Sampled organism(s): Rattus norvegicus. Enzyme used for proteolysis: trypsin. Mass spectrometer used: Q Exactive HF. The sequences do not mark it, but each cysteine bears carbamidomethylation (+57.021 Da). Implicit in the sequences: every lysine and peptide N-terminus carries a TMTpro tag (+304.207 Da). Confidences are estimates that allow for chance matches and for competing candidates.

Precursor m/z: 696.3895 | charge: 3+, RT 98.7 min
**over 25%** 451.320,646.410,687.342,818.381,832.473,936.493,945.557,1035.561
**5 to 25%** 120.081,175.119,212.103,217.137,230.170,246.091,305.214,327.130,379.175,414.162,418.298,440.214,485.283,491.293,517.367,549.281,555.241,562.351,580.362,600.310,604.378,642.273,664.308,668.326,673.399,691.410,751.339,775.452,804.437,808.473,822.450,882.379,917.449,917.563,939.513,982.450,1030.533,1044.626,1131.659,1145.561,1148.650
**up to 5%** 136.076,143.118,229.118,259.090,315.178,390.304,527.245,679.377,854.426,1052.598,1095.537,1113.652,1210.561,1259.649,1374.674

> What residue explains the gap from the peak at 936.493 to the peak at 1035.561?
They sit 99.068 apart, and that matches valine (V) (residue mass 99.068).

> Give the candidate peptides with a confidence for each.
{"WLSMNVLMLDEK": 0.99}

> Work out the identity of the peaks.
305.21 (whole tag), 451.32 (y1), 491.29 (b1), 562.35 (y2-H2O), 580.36 (y2), 604.38 (b2), 673.40 (b3-H2O), 691.41 (b3), 804.44 (b4-H2O), 808.47 (y4), 822.45 (b4), 936.49 (b5), 939.51 (y5), 1035.56 (b6), 1052.60 (y6), 1148.65 (b7)
Further peaks fit a co-eluting peptide: LVEEGIVSPNDLDLVMSDGLGM[Oxidation]R, 4+, precursor 695.61. Ions: 175.12 (y1), 379.18 (y3), 517.37 (b2), 549.28 (y5), 646.41 (b3), 664.31 (y6), 751.34 (y7), 775.45 (b4), 832.47 (b5), 882.38 (y8), 945.56 (b6), 1044.63 (b7), 1131.66 (b8)